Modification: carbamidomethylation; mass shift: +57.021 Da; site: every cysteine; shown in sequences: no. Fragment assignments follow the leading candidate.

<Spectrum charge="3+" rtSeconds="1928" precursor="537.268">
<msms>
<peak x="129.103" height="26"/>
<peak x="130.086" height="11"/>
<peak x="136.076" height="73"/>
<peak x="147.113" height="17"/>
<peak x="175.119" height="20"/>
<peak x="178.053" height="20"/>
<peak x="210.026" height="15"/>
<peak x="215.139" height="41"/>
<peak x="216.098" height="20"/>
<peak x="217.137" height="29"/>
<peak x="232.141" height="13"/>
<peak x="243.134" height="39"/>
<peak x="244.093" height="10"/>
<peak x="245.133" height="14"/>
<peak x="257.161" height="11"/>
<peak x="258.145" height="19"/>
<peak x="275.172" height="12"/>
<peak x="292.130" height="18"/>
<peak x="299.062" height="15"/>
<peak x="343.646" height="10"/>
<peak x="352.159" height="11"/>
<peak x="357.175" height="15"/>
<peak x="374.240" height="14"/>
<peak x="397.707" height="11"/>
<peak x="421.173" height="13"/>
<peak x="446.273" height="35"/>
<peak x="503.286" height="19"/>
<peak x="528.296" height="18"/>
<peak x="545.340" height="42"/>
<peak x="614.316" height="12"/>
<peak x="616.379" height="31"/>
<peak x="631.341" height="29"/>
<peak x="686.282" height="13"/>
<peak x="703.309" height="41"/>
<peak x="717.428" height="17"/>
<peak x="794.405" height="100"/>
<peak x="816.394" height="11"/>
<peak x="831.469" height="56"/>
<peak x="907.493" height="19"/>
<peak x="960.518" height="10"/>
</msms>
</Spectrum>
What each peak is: 147.11: y1, 275.17: y2, 374.24: y3, 503.29: y4, 631.34: y5, 794.41: y6, 397.71: y6(2+), 907.49: y7, 245.13: b2, 703.31: b6, 816.39: b7, 129.10: y1-18, 130.09: y1-17, 257.16: y2-18, 258.15: y2-17, 614.32: y5-17, 686.28: b6-17, 217.14: a2, 215.14: int LT, 216.10: int TN, 243.13: int EI, 244.09: int NE, 292.13: int YQ, 357.18: int NEI, 421.17: int YQE, 136.08: immonium Y
Candidates, best first:
* MLTNNEIYQEVQK (prob. 99%)
Theoretical neutral mass: 1608.7818 Da
Explained intensity: 67%
Backbone bonds with an ion: 8 of 12
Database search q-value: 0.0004
Taxon: Dictyostelium discoideum
Order not shown by the fragments: M1-L2, T3-E6

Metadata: The sample is from Dictyostelium discoideum. Sample conditions: strain: AX3; genotype: wild type; treatment: immunoprecipitation with anti-O-Ser-fucose antibody; extract: anti-FOS immunoprecipitate. Enzyme used for proteolysis: trypsin. Note that the data were acquired on Q Exactive Plus with HCD fragmentation.